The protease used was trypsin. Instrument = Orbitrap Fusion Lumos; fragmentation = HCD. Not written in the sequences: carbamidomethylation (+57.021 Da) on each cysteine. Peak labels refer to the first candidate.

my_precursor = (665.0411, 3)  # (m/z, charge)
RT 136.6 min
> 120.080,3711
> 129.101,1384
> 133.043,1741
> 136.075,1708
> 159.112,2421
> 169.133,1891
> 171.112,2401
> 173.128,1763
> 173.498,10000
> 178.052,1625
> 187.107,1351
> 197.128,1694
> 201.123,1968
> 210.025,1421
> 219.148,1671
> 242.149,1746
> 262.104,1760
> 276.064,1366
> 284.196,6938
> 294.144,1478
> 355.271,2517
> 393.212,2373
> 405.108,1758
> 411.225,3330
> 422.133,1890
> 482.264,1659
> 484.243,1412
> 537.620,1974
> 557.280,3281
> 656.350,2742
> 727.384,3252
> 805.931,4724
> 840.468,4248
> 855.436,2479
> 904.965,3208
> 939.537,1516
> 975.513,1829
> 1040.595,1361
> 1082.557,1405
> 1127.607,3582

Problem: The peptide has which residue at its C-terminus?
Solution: Arginine, R.

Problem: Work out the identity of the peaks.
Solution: 557.280 -> y5 | 656.350 -> y6 +V | 727.384 -> y7 +A | 840.468 -> y8 +I | 939.537 -> y9 +V | 1040.595 -> y10 +T | 1127.607 -> y11 +S | 805.931 -> y16 2+ | 171.112 -> b2 +LG | 284.196 -> b3 +L | 484.243 -> int(PVSEA)

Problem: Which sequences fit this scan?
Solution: LGLVPVSEASTVIAVSSAHR, very high

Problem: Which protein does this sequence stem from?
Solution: Molybdopterin synthase catalytic subunit (Mocs2, Q9Z223), residues 125 to 144.

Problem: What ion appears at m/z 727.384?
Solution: At m/z 727.384 the ion is y7, which denotes the last 7 residues (AVSSAHR), charge 1+.

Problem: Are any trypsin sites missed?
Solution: None.